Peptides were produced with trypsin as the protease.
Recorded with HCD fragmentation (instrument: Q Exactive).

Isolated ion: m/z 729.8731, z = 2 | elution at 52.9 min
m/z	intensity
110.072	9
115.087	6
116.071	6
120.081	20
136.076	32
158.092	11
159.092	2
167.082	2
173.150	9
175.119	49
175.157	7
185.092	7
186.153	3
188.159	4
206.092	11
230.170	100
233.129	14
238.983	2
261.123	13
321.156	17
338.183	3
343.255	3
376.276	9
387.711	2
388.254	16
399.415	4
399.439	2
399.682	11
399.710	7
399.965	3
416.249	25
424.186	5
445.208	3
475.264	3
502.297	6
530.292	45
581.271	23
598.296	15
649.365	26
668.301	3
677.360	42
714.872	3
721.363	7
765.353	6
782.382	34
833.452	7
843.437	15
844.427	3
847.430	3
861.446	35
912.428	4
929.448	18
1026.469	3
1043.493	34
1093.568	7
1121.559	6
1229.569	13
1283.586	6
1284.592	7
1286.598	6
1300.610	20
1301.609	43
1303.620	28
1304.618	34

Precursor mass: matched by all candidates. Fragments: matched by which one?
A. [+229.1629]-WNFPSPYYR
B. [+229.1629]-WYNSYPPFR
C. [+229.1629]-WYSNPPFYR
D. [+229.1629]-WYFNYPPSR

Option A. Looking at matched b and y ions, we get 11 for A, 3 for B, 5 for C and 3 for D.

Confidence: near certain
Ions assigned:
* 230.170 = cleaved tag
* 175.119 = y1
* 530.292 = b2
* 677.360 = b3
* 861.446 = b5
* 782.382 = y6
* 1043.493 = y8
* 136.076 = imm Y
* 649.365 = a3
* 416.249 = b1
* 581.271 = y4-NH3
* 120.081 = imm F
* 929.448 = y7
* 321.156 = y2-NH3
* 388.254 = a1
* 843.437 = b5-H2O
* 598.296 = y4
* 233.129 = int(PY-CO)
* 261.123 = int(PY)
* 158.092 = y1-NH3
* 1093.568 = a7
* 185.092 = int(PS)
* 721.363 = prec-NH3²⁺
* 833.452 = a5
* 1121.559 = b7
* 502.297 = a2
* 765.353 = y6-NH3
* 424.186 = int(PYY)
* 912.428 = y7-NH3
* 445.208 = int(PSPY)
* 338.183 = y2
* 1026.469 = y8-NH3
* 668.301 = y5-NH3
* 159.092 = imm W
* 167.082 = int(PS-H2O)